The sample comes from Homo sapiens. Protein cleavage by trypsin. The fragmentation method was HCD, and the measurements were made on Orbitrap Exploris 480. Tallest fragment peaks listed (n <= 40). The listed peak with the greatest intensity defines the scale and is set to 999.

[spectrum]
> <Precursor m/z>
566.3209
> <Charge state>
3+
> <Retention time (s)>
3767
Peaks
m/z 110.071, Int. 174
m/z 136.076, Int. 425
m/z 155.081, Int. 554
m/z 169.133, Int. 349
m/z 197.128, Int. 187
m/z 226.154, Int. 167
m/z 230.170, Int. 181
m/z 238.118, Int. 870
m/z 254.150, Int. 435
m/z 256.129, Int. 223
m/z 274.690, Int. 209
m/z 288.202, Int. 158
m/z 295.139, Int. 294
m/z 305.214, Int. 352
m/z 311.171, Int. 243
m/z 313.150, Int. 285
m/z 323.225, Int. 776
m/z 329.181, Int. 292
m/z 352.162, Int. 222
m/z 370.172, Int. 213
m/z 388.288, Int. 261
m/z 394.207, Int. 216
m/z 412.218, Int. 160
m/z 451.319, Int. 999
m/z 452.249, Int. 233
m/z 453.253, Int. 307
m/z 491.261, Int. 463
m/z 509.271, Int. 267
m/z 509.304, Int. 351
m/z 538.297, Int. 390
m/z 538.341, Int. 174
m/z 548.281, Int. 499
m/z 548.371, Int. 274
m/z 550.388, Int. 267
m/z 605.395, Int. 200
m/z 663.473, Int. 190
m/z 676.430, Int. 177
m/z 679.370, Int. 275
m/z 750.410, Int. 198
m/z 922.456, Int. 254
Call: (+304.21)-GFP(+15.99)GADGVAGPK(+304.21)
Confidence: 75%
Could also be: anything else, probability 25%
Measured neutral mass: 1695.941 Da
Interpreted peaks: 274.69 [y2^2+], 305.21 [cleaved tag], 451.32 [y1], 509.30 [b2], 548.37 [y2], 605.40 [y3], 676.43 [y4], 679.37 [b4], 750.41 [b5], 922.46 [b7]